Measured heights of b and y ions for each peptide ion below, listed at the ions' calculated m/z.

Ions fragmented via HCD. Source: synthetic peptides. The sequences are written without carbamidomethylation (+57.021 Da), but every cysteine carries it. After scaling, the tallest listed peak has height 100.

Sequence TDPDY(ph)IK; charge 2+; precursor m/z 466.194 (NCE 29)
<pre>
147.11 ... 2 [y1];
217.08 ... 25 [b2];
260.20 ... 2 [y2];
358.16 ... 100 [y5++];
415.67 ... 3 [y6++];
503.23 ... 10 [y3];
618.25 ... 19 [y4];
715.31 ... 88 [y5];
830.33 ... 2 [y6]
</pre>

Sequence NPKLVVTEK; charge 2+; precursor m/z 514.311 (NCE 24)
<pre>
147.11 ... 100 [y1];
276.16 ... 28 [y2];
340.20 ... 35 [b3];
377.20 ... 50 [y3];
453.28 ... 44 [b4];
457.29 ... 25 [y8++];
552.35 ... 26 [b5];
575.34 ... 12 [y5];
651.42 ... 58 [b6];
688.42 ... 55 [y6];
752.47 ... 46 [b7];
881.51 ... 96 [b8]
</pre>

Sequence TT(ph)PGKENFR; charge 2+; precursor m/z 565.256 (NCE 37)
<pre>
175.12 ... 10 [y1];
283.07 ... 7 [b2];
322.19 ... 5 [y2];
347.19 ... 7 [y5++];
375.70 ... 8 [y6++];
424.22 ... 100 [y7++];
436.23 ... 18 [y3];
565.27 ... 36 [y4];
693.37 ... 20 [y5];
750.39 ... 74 [y6];
847.44 ... 59 [y7]
</pre>

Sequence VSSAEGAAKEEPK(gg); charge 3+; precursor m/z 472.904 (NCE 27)
<pre>
131.08 ... 8 [y1++];
179.61 ... 1 [y2++];
187.11 ... 39 [b2];
261.16 ... 16 [y1];
274.14 ... 1 [b3];
358.21 ... 100 [y2];
408.22 ... 1 [y6++];
443.74 ... 4 [y7++];
472.25 ... 9 [y8++];
474.22 ... 1 [b5];
487.25 ... 3 [y3];
530.25 ... 2 [b11++];
536.77 ... 12 [y9++];
572.29 ... 12 [y10++];
578.78 ... 3 [b12++];
615.80 ... 27 [y11++];
616.29 ... 18 [y4];
659.32 ... 41 [y12++];
744.39 ... 12 [y5];
815.43 ... 18 [y6];
886.46 ... 11 [y7];
943.48 ... 27 [y8];
1059.50 ... 2 [b11];
1072.53 ... 8 [y9];
1143.56 ... 2 [y10]
</pre>

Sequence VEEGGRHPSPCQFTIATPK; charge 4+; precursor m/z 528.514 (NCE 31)
<pre>
147.11 ... 14 [y1];
229.12 ... 44 [b2];
244.17 ... 75 [y2];
265.17 ... 4 [y5++];
315.69 ... 2 [y6++];
345.21 ... 16 [y3];
358.16 ... 9 [b3];
383.19 ... 4 [b7++];
389.23 ... 4 [y7++];
402.85 ... 3 [b11+++];
416.25 ... 27 [y4];
445.54 ... 7 [b12+++];
475.23 ... 22 [b9++];
523.75 ... 4 [b10++];
529.33 ... 100 [y5];
603.77 ... 53 [b11++];
623.30 ... 7 [b17+++];
628.30 ... 8 [b6];
630.38 ... 74 [y6];
667.80 ... 84 [b12++];
673.84 ... 2 [y12++];
741.33 ... 13 [b13++];
765.36 ... 23 [b7];
777.45 ... 19 [y7];
791.86 ... 5 [b14++];
877.44 ... 2 [y16++];
949.45 ... 9 [b9]
</pre>